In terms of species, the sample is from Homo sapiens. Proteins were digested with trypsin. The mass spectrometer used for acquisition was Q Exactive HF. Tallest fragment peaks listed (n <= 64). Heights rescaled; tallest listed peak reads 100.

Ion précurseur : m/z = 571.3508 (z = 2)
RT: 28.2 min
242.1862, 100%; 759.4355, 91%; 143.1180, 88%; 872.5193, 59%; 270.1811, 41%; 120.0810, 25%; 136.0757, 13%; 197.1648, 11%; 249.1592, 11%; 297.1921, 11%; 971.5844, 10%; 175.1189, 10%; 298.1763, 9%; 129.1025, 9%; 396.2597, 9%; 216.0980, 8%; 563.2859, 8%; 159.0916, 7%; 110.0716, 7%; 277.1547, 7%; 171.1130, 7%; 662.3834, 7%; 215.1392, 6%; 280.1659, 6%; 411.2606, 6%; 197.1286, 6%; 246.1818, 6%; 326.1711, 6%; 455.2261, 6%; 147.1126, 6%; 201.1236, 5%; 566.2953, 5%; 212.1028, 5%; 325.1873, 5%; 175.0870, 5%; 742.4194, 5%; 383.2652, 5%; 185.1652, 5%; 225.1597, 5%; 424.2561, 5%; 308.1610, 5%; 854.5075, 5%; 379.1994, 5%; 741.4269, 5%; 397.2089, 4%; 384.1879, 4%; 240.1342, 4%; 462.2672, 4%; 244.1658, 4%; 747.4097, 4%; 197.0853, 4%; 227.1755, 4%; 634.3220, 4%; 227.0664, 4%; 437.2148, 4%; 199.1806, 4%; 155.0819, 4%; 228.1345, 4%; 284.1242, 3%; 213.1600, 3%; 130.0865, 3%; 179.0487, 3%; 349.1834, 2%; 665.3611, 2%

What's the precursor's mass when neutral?
1140.687 Da, the result of (m/z minus 1.00728) times 2.

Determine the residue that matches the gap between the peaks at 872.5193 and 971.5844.
The difference is 99.0651, which corresponds to valine (V), residue mass 99.0684.

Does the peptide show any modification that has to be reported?
Yes, carbamidomethylation on the N-terminus.

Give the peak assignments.
175.1189: y1 +R | 349.1834: y3 +SS | 462.2672: y4 +I | 662.3834: y6 +SL | 759.4355: y7 +P | 872.5193: y8 +L | 971.5844: y9 +V | 171.1130: b1 +(+57.02)-L | 270.1811: b2 +V | 383.2652: b3 +L | 741.4269: y7-18 | 854.5075: y8-18 | 143.1180: a1 | 242.1862: a2 | 185.1652: internal VL-28 | 199.1806: internal LI-28 | 201.1236: internal SL | 213.1600: internal VL | 227.1755: internal LI | 280.1659: internal LPS-18 | 298.1763: internal LPS | 411.2606: internal LPSL

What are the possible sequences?
(+57.02)-LVLPSLISSR
Match confidence: 85%

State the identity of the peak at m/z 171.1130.
It is b1 at m/z 171.1130: the first residue (L), charge 1+.

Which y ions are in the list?
y1, y3, y4, y6, y7, y8 and y9.

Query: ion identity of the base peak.
What appears at m/z 242.1862 is a2, namely the first 2 residues (LV), charge 1+, minus CO.